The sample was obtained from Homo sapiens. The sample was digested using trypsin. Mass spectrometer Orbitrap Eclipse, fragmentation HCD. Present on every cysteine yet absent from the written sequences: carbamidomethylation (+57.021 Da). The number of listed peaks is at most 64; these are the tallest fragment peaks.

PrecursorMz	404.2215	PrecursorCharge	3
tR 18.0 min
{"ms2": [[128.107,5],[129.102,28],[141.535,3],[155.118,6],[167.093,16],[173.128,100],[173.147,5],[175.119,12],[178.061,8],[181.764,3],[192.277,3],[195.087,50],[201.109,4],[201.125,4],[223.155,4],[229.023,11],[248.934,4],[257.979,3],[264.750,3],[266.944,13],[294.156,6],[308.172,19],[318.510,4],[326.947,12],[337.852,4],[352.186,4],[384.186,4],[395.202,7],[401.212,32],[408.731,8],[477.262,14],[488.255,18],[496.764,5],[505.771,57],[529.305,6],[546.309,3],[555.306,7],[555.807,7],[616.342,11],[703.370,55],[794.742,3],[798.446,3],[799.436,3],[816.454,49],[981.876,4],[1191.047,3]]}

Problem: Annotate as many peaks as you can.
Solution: 175.119 y1, 401.212 y3, 201.109 y3^2, 529.305 y4, 616.342 y5, 703.370 y6, 352.186 y6^2, 816.454 y7, 408.731 y7^2, 477.262 y8^2, 318.510 y8^3, 505.771 y9^2, 555.306 y10^2, 201.125 b2, 395.202 b4, 384.186 y3-NH3, 798.446 y7-H2O, 799.436 y7-NH3, 496.764 y9-H2O^2, 546.309 y10-H2O^2, 173.128 a2, 167.093 GH-CO internal, 195.087 GH internal, 294.156 VGH internal, 308.172 GHL internal, 555.807 y10^2 isotope

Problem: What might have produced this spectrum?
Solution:
#1 TVGHLSSKPER | 99%